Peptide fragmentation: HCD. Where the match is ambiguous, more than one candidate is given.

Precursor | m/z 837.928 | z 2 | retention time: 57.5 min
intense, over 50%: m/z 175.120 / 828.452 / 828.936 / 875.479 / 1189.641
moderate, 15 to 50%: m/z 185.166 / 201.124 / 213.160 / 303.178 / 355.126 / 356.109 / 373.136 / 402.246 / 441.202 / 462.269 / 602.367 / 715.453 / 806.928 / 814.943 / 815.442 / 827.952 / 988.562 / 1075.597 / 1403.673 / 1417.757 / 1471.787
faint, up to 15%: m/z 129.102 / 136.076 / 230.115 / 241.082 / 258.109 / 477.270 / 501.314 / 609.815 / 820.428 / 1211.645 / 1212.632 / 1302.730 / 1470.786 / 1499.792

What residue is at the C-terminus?
Arginine (R)

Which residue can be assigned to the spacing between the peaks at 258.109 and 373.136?
The two peaks differ by 115.027; this matches aspartate (D), residue mass 115.027.

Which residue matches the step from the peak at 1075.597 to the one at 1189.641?
Between the peaks lies a gap of 114.044, matching asparagine (N), for which the residue mass is 114.043.

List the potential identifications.
QEDINSLC(cam)LTVVQR
P(correct): 0.99

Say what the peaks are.
m/z 175.120: y1
m/z 201.124: SL internal
m/z 230.115: a2
m/z 241.082: b2-NH3
m/z 258.109: b2
m/z 303.178: y2
m/z 355.126: b3-H2O
m/z 356.109: b3-NH3
m/z 373.136: b3
m/z 402.246: y3
m/z 501.314: y4
m/z 602.367: y5
m/z 715.453: y6
m/z 875.479: y7
m/z 988.562: y8
m/z 1075.597: y9
m/z 1189.641: y10
m/z 1302.730: y11
m/z 1417.757: y12

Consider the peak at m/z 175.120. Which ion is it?
Peak m/z 175.120 -> y1: the last residue (R), charge 1+.